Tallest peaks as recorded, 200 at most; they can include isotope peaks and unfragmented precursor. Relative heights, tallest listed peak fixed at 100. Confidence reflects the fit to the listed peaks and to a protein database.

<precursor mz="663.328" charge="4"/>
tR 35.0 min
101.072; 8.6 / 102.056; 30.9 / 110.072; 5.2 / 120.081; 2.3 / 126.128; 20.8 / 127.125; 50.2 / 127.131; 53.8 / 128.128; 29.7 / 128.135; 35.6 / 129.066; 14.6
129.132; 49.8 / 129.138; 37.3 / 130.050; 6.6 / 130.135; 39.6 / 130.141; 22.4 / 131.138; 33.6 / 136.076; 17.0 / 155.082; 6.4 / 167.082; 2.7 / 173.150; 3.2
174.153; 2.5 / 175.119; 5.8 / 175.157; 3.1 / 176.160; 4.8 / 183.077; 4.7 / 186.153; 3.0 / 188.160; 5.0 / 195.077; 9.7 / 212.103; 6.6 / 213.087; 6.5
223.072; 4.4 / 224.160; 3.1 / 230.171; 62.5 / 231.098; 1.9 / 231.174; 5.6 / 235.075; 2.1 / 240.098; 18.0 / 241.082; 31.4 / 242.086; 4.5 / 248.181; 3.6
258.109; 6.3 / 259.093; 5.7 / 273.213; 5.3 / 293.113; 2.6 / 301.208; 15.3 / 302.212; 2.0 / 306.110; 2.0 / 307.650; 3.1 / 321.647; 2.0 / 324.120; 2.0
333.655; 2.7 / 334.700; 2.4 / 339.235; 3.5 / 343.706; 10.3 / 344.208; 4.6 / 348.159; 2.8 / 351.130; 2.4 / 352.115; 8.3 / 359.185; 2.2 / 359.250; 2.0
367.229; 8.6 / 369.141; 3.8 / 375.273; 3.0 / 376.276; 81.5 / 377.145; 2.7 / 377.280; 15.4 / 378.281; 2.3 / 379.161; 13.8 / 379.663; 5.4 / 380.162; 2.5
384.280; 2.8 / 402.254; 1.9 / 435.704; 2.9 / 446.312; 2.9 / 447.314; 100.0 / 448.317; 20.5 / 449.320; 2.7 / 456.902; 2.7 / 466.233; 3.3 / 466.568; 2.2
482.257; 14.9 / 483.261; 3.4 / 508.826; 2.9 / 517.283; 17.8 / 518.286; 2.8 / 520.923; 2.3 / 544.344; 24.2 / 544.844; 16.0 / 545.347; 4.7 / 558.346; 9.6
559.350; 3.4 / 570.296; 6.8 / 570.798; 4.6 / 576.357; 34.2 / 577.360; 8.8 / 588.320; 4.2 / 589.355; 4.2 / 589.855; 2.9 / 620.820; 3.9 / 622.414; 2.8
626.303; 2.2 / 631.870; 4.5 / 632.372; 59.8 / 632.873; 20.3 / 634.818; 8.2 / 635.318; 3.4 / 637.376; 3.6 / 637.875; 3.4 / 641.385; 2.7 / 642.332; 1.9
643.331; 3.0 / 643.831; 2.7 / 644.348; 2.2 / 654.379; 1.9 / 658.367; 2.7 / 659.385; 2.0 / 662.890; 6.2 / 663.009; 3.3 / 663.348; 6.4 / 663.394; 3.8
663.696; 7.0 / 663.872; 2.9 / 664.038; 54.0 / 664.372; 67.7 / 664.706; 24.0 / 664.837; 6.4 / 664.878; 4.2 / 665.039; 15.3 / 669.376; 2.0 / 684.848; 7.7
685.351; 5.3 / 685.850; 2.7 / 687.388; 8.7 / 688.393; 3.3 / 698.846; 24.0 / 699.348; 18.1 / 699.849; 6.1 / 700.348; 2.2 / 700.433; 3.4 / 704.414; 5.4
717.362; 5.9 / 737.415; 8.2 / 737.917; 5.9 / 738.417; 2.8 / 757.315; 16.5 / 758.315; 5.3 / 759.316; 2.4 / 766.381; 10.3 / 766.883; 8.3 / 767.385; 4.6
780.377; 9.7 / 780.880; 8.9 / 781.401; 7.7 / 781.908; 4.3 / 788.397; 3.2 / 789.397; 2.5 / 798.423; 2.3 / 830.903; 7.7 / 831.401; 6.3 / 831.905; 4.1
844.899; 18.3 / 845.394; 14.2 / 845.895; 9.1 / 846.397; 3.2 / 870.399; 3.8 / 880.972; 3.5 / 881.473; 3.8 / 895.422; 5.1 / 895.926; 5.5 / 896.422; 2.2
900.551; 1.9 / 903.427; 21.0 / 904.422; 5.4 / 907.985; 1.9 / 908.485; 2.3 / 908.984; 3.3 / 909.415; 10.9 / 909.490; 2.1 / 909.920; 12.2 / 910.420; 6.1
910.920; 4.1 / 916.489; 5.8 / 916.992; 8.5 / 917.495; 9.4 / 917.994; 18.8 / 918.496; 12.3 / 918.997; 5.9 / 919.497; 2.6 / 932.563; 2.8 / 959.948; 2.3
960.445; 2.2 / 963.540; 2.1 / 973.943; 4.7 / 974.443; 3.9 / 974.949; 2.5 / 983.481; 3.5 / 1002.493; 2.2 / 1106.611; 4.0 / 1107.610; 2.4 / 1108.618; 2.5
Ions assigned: y1 +K[TMT6plex] 376.276; y2 +A 447.314; y2^2+ 224.160; y3 +E 576.357; y4 +Q 704.414; b1 +[TMT6plex]-H 367.229; b2 +D 482.257; b3^2+ +C[Carbamidomethyl] 321.647; b4 +D 757.315; b4^2+ 379.161; b5 +L 870.399; b5^2+ 435.704; b6 +L 983.481; b7^2+ +R 570.296; b8^2+ +E 634.818; b9^2+ +Q 698.846; b9^3+ 466.233; b10^2+ +Y 780.377; b11^2+ +E 844.899; b12^2+ +E 909.415; b13^2+ +E 973.943; y1-NH3 359.250; y3-H2O 558.346; y4-NH3 687.388; y4-H2O^2+ 343.706; b8-NH3^2+ 626.303; a1 339.235; int EE-CO 231.098; int EQ-H2O 240.098; int EE-H2O 241.082; int EQ 258.109; int EE 259.093; int YE 293.113; immonium Q 101.072; immonium E 102.056; immonium H 110.072; immonium Y 136.076; whole tag 230.171; tag reporter 126.128; tag reporter 127.125; tag reporter 127.131; tag reporter 128.128; tag reporter 128.135; tag reporter 129.132; tag reporter 129.138; tag reporter 130.135; tag reporter 130.141; tag reporter 131.138; whole tag isotope 231.174; int EE-H2O isotope 242.086; y4-H2O^2+ isotope 344.208; y1 isotope 377.280; y1 2nd isotope 378.281; b4^2+ isotope 379.663; b4^2+ 2nd isotope 380.162; y2 isotope 448.317; y2 2nd isotope 449.320; b9^3+ isotope 466.568; b2 isotope 483.261; y3-H2O isotope 559.350; b7^2+ isotope 570.798; y3 isotope 577.360; b8^2+ isotope 635.318; y4-NH3 isotope 688.393; b9^2+ isotope 699.348; b9^2+ 2nd isotope 699.849; b9^2+ 3rd isotope 700.348; b4 isotope 758.315; b4 2nd isotope 759.316; b10^2+ isotope 780.880; b11^2+ isotope 845.394; b11^2+ 2nd isotope 845.895; b11^2+ 3rd isotope 846.397; b12^2+ isotope 909.920; b12^2+ 2nd isotope 910.420; b12^2+ 3rd isotope 910.920; b13^2+ isotope 974.443; b13^2+ 2nd isotope 974.949
Top candidate: [TMT6plex]-HDC[Carbamidomethyl]DLLREQYEEEQEAK[TMT6plex]
ID confidence: firm, 99%
Formula: C106[13C]8H178N28[15N]2O40S | Calculated monoisotopic mass: 2649.2746 Da | Measured neutral mass: 2649.283 Da | Order not fixed by the main ion series: none

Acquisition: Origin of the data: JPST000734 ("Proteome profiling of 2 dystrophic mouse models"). The sample under study is from Mus musculus. The sample was digested using trypsin. The instrument in this experiment was Q Exactive; ions were fragmented by HCD.